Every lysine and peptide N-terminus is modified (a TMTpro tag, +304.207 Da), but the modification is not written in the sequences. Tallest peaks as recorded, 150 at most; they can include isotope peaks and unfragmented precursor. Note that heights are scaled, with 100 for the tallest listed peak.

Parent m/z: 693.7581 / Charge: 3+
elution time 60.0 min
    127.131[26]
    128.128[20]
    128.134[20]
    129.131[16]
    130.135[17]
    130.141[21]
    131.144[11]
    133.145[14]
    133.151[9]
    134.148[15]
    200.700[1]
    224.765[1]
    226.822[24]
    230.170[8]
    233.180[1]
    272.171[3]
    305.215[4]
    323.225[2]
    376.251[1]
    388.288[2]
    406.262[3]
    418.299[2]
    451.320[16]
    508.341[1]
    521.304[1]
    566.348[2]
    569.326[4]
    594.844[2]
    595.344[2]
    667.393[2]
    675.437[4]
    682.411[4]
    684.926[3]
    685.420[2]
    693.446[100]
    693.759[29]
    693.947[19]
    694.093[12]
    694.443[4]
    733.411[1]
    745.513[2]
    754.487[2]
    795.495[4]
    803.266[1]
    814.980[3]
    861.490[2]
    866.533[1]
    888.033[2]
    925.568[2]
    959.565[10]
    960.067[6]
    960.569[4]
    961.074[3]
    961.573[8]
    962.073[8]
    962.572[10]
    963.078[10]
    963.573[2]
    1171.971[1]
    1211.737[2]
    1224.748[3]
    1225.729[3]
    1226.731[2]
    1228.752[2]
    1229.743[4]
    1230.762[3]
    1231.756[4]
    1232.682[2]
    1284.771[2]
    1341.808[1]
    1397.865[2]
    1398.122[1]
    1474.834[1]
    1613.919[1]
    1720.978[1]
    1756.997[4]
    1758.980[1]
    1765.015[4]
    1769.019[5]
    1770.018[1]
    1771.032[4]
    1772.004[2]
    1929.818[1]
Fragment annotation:
m/z 451.320: y1+
m/z 566.348: y2+
m/z 667.393: y3+
m/z 1284.771: y6+
m/z 1397.865: y7+
m/z 406.262: b1+
m/z 569.326: b2+
m/z 682.411: b3+
m/z 795.495: b4+
m/z 866.533: b5+
m/z 814.980: b9++
m/z 962.572: b6-H2O+
m/z 693.759: precursor+++
m/z 305.215: tag ion
m/z 127.131: reporter
m/z 128.128: reporter
m/z 128.134: reporter
m/z 129.131: reporter
m/z 130.135: reporter
m/z 130.141: reporter
m/z 131.144: reporter
m/z 133.145: reporter
m/z 133.151: reporter
m/z 134.148: reporter
m/z 694.093: precursor+++ isotope
m/z 963.573: b6-H2O+ isotope
Candidate sequences:
#1 TYILANKTDK 99%
Formula: C76[13C]21H162N16[15N]6O26 | Calculated mass: 2078.2557 Da | Intensity explained: 47% | Backbone bonds with an ion: 8 of 9 | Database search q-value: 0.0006 | Source protein: tRNA modification GTPase MnmE (mnmE, Q6MGL5) | Position in protein: 336-345 | Organism: Bdellovibrio bacteriovorus | Measured neutral mass: 2078.252 Da | Order taken from the database: N6-K7

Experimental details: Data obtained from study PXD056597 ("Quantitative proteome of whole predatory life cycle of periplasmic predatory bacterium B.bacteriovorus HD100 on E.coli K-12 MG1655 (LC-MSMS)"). The sample derives from Bdellovibrio bacteriovorus HD100. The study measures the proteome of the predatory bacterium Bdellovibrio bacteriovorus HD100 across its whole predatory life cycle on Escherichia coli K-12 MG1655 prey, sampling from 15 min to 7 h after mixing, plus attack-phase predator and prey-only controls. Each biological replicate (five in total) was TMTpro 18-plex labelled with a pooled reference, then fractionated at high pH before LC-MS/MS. Conditions of this sample: strain: HD100 and K-12 MG1655; material: cell pellet; genotype: wild type; medium: Ca/HEPES buffer. Proteins were digested with trypsin. Which instrument? Orbitrap Fusion Lumos.